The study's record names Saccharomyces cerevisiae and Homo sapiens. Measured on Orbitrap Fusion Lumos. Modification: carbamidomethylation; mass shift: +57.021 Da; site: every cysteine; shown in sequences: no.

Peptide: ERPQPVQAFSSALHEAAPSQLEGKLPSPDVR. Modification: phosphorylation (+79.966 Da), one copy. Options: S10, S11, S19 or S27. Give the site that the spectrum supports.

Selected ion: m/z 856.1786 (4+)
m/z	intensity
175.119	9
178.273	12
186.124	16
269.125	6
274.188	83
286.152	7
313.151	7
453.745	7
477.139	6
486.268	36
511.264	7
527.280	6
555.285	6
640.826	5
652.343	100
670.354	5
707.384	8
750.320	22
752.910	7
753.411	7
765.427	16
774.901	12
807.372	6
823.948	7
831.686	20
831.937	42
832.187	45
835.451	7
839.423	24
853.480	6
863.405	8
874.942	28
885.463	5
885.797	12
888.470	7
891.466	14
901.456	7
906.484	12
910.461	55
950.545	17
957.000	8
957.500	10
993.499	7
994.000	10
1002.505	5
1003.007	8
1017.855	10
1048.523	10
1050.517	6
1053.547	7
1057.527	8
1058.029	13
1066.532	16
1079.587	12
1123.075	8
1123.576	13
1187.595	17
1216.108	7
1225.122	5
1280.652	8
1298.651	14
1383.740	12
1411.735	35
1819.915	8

y6 at 750.320, b20++ at 1066.532 and b22++ at 1187.595 can be explained by S27 but not by S19. S27 fits b16++ at 874.942, b17++ at 910.461 and b13 at 1411.735; the alternative, S11, fails to. b16++ at 874.942, b17++ at 910.461 and b13 at 1411.735 can be matched with the modification on S27, but not with it on S10. The modification resides on S27; written in full, ERPQPVQAFSSALHEAAPSQLEGKLPS(+79.97)PDVR.

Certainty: 0.99
What each peak is: 175.12 (y1) | 186.12 (int GK) | 269.13 (b2-NH3) | 274.19 (y2) | 286.15 (b2) | 313.15 (int PSQ) | 453.75 (b8++) | 477.14 (int PS(+79.97)PD) | 486.27 (y4) | 511.26 (b4) | 527.28 (b9++) | 555.29 (y5-H3PO4) | 640.83 (b12-H2O++) | 652.34 (y6-H3PO4) | 707.38 (b6) | 750.32 (y6) | 752.91 (y14-H3PO4++) | 753.41 (y14-H3PO4++ M+1) | 765.43 (y7-H3PO4) | 774.90 (b14++) | 823.95 (y16-H3PO4++) | 831.69 (prec-H3PO4++++) | 831.94 (prec-H3PO4++++ M+1) | 832.19 (prec-H3PO4++++ M+2) | 835.45 (b7) | 839.42 (b15++) | 863.41 (y7) | 874.94 (b16++) | 888.47 (b8-H2O) | 891.47 (b25+++) | 901.46 (b17-H2O++) | 906.48 (b8) | 910.46 (b17++) | 950.55 (y9-H3PO4) | 957.00 (y18-H3PO4++) | 957.50 (y18-H3PO4++ M+1) | 993.50 (b19-H2O++) | 994.00 (b19-H2O++ M+1) | 1002.51 (b19++) | 1003.01 (b19++ M+1) | 1048.52 (y9) | 1053.55 (b9) | 1057.53 (b20-H2O++) | 1058.03 (b20-NH3++) | 1066.53 (b20++) | 1079.59 (y10-H3PO4) | 1123.08 (b21++) | 1123.58 (b21++ M+1) | 1187.60 (b22++) | 1216.11 (b23++) | 1280.65 (b12-H2O) | 1298.65 (b12) | 1383.74 (a13) | 1411.74 (b13) | 1819.92 (b17)